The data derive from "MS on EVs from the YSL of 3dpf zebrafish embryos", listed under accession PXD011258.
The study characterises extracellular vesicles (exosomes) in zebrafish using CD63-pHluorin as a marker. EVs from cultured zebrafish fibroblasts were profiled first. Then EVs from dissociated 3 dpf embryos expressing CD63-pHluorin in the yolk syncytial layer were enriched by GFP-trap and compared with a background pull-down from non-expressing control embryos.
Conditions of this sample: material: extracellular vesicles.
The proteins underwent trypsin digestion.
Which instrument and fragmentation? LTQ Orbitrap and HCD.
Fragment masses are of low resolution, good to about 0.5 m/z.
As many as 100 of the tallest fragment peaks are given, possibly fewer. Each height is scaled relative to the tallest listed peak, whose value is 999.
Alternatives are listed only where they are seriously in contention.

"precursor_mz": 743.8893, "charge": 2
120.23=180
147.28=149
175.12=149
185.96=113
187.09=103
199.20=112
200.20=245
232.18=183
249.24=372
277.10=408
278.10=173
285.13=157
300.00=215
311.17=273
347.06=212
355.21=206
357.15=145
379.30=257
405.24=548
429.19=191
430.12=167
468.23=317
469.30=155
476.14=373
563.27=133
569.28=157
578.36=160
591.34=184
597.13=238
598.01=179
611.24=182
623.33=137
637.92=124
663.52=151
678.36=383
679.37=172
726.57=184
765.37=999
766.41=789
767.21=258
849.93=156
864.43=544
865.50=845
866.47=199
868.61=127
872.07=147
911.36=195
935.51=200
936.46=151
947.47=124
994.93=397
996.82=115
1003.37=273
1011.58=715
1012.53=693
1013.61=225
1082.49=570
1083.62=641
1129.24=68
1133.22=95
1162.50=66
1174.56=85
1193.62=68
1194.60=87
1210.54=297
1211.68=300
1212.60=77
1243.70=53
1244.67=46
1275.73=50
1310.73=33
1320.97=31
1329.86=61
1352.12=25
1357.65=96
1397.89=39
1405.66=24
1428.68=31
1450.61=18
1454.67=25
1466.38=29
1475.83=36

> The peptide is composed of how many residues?
It contains 13 residues.

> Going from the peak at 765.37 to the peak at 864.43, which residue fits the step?
The residue matching the gap of 99.06 is valine (V), residue mass 99.07.

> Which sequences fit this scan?
FEQAFVSSLVFGR
Estimated probability: 0.99

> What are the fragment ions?
175.12 (y1), 232.18 (y2), 249.24 (a2), 277.10 (b2), 379.30 (y3), 405.24 (b3), 476.14 (b4), 591.34 (y5), 623.33 (b5), 678.36 (y6), 679.37 (y6+i), 765.37 (y7), 864.43 (y8), 1011.58 (y9), 1082.49 (y10), 1193.62 (y11-17), 1210.54 (y11)